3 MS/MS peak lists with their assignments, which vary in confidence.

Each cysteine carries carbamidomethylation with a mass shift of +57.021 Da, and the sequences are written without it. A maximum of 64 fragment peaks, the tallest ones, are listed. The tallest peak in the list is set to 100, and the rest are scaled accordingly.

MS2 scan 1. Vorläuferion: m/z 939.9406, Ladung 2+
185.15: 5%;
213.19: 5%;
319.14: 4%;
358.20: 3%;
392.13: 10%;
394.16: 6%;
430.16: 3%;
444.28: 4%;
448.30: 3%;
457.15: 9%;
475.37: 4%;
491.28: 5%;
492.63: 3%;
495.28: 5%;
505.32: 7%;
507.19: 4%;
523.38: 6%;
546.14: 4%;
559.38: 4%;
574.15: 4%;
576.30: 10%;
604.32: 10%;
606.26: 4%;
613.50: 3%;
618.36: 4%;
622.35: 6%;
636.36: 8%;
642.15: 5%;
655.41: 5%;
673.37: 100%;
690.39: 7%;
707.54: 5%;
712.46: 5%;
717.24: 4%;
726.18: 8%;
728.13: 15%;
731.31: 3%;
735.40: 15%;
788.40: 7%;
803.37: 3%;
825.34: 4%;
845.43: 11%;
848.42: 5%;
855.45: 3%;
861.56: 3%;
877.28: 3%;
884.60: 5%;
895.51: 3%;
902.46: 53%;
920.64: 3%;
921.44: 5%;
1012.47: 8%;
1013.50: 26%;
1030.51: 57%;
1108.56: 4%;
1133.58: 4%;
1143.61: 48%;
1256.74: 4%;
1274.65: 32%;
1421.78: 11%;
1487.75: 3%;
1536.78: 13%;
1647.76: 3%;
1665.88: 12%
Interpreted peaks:
  319.14 y3
  448.30 y4
  576.30 y5
  673.37 y6
  788.40 y7
  845.43 y8
  902.46 y9
  1030.51 y10
  1143.61 y11
  1274.65 y12
  1421.78 y13
  1536.78 y14
  1665.88 y15
  213.19 b2
  457.15 b4
  604.32 b5
  735.40 b6
  848.42 b7
  430.16 y4-H2O
  559.38 y5-NH3
  655.41 y6-H2O
  1012.47 y10-H2O
  1013.50 y10-NH3
  1256.74 y12-H2O
  1647.76 y15-H2O
  717.24 b6-H2O
  185.15 a2
  707.54 a6
Top candidate: VIEDFMIQGGDPQESGR via the M+1 peak
Confidence: 99%
Calculated mass: 1876.8625 Da
Explained intensity: 73%

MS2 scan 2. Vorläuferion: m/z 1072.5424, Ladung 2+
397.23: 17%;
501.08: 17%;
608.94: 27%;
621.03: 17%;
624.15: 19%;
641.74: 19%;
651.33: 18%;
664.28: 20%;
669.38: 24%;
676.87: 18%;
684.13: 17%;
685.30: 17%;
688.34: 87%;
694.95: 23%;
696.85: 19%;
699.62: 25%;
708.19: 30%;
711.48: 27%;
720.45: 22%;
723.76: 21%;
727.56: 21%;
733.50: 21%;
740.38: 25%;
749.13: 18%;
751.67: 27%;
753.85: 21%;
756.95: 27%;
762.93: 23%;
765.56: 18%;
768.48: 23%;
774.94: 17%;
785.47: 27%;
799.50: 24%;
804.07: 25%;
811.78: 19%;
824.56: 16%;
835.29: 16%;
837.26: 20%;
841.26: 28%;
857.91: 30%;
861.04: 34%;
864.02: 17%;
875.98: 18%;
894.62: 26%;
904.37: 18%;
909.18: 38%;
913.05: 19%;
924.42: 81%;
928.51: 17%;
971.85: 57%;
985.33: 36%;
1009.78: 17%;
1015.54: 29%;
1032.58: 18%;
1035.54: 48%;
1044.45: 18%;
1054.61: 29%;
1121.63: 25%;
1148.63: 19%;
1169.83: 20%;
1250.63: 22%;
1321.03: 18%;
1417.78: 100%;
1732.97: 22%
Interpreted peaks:
  688.34 y6
  904.37 y8
  1035.54 y9
  1148.63 y10
  1417.78 y13
  1732.97 y16
  894.62 b9
  785.47 y7-H2O
Top candidate: VVLVNSNPATIMTDPETADR via the M+1 peak
Confidence: 70%

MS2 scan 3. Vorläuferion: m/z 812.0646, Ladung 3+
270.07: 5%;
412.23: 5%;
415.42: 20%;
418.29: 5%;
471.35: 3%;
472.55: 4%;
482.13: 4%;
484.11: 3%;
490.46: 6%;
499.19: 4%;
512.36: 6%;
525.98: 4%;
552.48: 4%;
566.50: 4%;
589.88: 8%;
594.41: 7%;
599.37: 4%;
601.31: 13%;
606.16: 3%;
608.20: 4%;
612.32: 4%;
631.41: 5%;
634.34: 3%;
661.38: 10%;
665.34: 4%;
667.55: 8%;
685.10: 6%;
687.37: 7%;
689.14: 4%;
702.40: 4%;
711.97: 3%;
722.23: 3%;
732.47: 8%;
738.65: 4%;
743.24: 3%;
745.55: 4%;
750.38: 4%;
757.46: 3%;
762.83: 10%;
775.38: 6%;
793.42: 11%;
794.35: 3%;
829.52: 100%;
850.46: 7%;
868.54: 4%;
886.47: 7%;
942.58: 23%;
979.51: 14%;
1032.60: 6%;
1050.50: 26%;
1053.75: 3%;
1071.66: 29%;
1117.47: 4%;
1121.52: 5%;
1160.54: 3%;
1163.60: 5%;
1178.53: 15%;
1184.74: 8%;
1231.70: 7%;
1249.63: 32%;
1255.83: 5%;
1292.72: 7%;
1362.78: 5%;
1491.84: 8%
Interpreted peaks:
  418.29 y4
  661.38 y6
  732.47 y7
  829.52 y8
  415.42 y8++
  942.58 y9
  1071.66 y10
  1184.74 y11
  1255.83 y12
  512.36 b7
  599.37 b8
  757.46 b10
  886.47 b11
  1178.53 b13
  589.88 b13++
  1249.63 b14
  1362.78 b15
  1491.84 b16
  868.54 b11-H2O
  1160.54 b13-H2O
Top candidate: GAAPSGASTGEYEAIELPANESIAK via the M+1 peak
Confidence: 99%
Calculated mass: 2432.1707 Da
Explained intensity: 55%

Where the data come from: Sample details: run type: fraction series; organism: Candidatus Nanohaloarchaeum antarcticus with Halorubrum lacusprofundi (enrichment co-culture); material: cells (whole cell protein extract); extract: SDS-PAGE gel slice, in-gel trypsin digest; fraction: gel slice above 315 kDa. Proteolysis: trypsin. The measurements were made on Orbitrap Fusion Lumos. The fragment scans are low resolution (about ±0.5 m/z).